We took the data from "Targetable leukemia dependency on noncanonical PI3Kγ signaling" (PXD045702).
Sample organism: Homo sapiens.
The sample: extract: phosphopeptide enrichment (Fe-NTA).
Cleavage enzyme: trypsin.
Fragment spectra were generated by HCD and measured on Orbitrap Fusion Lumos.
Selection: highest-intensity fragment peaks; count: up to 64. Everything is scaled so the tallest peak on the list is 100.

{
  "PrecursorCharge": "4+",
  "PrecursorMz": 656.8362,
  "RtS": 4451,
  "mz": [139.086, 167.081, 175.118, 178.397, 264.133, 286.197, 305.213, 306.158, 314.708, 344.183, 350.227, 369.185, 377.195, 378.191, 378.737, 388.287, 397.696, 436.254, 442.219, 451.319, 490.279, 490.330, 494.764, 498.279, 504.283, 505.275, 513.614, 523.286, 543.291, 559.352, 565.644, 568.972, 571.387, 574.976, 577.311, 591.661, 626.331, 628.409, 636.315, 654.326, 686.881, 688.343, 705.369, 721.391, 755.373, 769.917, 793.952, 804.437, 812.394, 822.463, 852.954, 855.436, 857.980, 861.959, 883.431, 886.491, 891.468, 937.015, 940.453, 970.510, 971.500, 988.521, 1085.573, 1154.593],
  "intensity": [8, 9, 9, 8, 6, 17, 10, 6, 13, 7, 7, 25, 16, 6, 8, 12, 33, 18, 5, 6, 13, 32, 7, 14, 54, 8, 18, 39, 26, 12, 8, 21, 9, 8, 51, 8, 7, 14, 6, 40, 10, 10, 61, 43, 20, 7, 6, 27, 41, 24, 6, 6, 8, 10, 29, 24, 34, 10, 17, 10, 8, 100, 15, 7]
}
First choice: [TMTpro]-MSMTGAGK[TMTpro]S[Phospho]PPSVQSLAMR [very strong, 99%]
PTMs: a TMTpro tag on the N-terminus, a TMTpro tag on K8 and phosphorylation on S9; Elemental formula: C95[13C]14H189N26[15N]4O35PS3; Monoisotopic mass: 2623.3182 Da; Explained intensity: 71%; Cleavages seen: 18 of 18; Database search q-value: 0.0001; From protein: Histone-lysine N-methyltransferase EHMT2 (EHMT2, Q96KQ7); Species: Homo sapiens; Precursor neutral mass: 2623.316 Da
Identified fragments: 175.12 = y1 | 305.21 = cleaved tag | 306.16 = y2 | 344.18 = y6-H2O++ | 377.20 = y3 | 436.25 = b1 | 490.28 = y4 | 490.33 = int(GK[TMTpro]) | 494.76 = y9++ | 505.28 = b2-H2O | 523.29 = b2 | 543.29 = y10++ | 577.31 = y5 | 626.33 = a3 | 636.32 = b3-H2O | 654.33 = b3 | 686.88 = b8++ | 688.34 = y6-NH3 | 705.37 = y6 | 721.39 = b9-H3PO4++ | 755.37 = b4 | 769.92 = b10-H3PO4++ | 793.95 = y12-H3PO4++ | 804.44 = y7 | 812.39 = b5 | 822.46 = y13-H3PO4++ | 855.44 = a6 | 857.98 = y14-H3PO4++ | 861.96 = b12-H3PO4++ | 883.43 = b6 | 886.49 = y15-H3PO4++ | 891.47 = y8 | 937.02 = y16-H3PO4++ | 940.45 = b7 | 970.51 = y9-H2O | 971.50 = y9-NH3 | 988.52 = y9 | 1085.57 = y10 | 1154.59 = y11-H3PO4